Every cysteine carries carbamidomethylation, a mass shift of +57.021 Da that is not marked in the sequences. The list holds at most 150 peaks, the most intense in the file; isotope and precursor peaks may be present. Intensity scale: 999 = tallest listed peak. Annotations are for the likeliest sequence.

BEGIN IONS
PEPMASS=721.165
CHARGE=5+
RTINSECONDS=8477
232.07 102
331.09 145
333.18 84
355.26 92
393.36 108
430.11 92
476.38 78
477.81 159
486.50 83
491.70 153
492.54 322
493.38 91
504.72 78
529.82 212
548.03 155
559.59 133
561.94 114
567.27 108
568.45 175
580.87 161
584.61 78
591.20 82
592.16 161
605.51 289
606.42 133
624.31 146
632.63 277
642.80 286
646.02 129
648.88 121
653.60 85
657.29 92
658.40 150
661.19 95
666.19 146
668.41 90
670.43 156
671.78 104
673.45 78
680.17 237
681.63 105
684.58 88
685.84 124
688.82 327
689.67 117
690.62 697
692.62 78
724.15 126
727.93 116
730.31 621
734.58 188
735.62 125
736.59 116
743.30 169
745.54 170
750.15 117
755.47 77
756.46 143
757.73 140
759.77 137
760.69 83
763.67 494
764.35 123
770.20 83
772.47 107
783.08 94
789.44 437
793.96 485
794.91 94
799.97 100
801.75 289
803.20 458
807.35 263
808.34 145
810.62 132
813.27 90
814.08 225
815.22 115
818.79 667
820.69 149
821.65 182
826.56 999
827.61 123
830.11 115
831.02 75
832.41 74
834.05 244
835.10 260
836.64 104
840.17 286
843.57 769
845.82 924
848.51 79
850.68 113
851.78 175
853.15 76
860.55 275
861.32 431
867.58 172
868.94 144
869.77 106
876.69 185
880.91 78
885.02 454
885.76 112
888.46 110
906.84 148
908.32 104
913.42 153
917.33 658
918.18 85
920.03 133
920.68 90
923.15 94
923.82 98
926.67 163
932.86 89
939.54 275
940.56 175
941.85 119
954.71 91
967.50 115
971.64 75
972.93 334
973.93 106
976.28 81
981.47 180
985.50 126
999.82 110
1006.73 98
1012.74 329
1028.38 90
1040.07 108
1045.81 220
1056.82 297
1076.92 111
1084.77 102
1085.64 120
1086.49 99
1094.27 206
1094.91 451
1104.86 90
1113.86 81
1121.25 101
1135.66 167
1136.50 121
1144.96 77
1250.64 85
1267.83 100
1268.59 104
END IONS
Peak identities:
y3+ +FAR	393.36
y4+ +V	492.54
y5+ +I	605.51
y6+ +E	734.58
y8+ +HT	972.93
y9+ +Y	1135.66
y13++	803.20
y15++ +LD	917.33
y16++ +Q	981.47
y17++ +E	1045.81
y18++ +P	1094.27
y19++ +T	1144.96
y19+++	763.67
y21++ +DM	1267.83
y21+++	845.82
b8+	826.56
b9+ +L	939.54
b16++	885.02
b17++ +L	941.85
b19++ +DD	1056.82
y4+ isotope	493.38
y5+ isotope	606.42
b8+ isotope	827.61
b9+ isotope	940.56
y8+ isotope	973.93
y9+ isotope	1136.50
Candidate: ACVVHGSDLKDMTPEQLDDILKYHTEIVFAR isolated at M+1
Match probability: 80%
Lower-ranked matches: ACVVHGSDLKDMTPEQ(+0.98)LDDILKYHTEIVFAR, 10%
A deamidated peptide is hard to tell from a heavier isotope of the unmodified one.

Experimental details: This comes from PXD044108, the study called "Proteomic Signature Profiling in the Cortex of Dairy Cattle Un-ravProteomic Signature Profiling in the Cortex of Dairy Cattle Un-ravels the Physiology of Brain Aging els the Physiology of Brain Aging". The sample analysed here came from Bos taurus. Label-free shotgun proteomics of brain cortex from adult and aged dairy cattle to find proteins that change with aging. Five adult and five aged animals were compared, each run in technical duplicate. Sample details: material: brain cortex; health: healthy; treatment: adult (7-12 years). Proteolytic enzyme: trypsin. Acquisition details: instrument LTQ Orbitrap, fragmentation CID. Fragment masses are of low resolution, good to about 0.5 m/z.